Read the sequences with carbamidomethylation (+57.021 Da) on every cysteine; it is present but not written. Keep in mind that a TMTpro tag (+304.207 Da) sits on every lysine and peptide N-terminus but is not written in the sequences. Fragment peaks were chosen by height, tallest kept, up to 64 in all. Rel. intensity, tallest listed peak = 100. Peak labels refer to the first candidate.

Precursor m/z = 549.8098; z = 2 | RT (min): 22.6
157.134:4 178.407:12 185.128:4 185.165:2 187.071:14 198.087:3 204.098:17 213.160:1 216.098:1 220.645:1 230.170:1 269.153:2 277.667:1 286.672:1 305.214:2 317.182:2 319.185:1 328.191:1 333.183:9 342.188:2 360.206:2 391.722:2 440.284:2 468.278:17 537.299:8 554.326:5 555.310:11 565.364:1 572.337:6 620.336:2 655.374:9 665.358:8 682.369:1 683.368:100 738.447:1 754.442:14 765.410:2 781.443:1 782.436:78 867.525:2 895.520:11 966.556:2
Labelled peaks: 204.098 is y(2), 317.182 is y(3), 468.278 is b(1), 555.310 is b(2), 683.368 is b(3), 782.436 is b(4), 895.520 is b(5), 966.556 is b(6), 187.071 is y(2)-NH3, 537.299 is b(2)-H2O, 665.358 is b(3)-H2O, 765.410 is b(4)-NH3, 440.284 is a(1), 655.374 is a(3), 754.442 is a(4), 867.525 is a(5), 157.134 is internal LA-CO, 185.128 is internal LA, 185.165 is internal VL-CO, 198.087 is internal SQ-H2O, 213.160 is internal VL, 216.098 is internal SQ, 305.214 is whole tag
Hits:
  YSQVLAN (99%)
Precursor mass error: +0.8 ppm; Intensity explained: 86%; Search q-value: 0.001; From protein: Small ribosomal subunit protein uS13 (RPS18, P62269); Residues: 95-101; Measured neutral mass: 1097.605 Da; Order not shown by the fragments: none

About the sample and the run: This sample is of Homo sapiens origin. For digestion, trypsin was used. The instrument was Orbitrap Fusion Lumos, and the fragmentation method was HCD.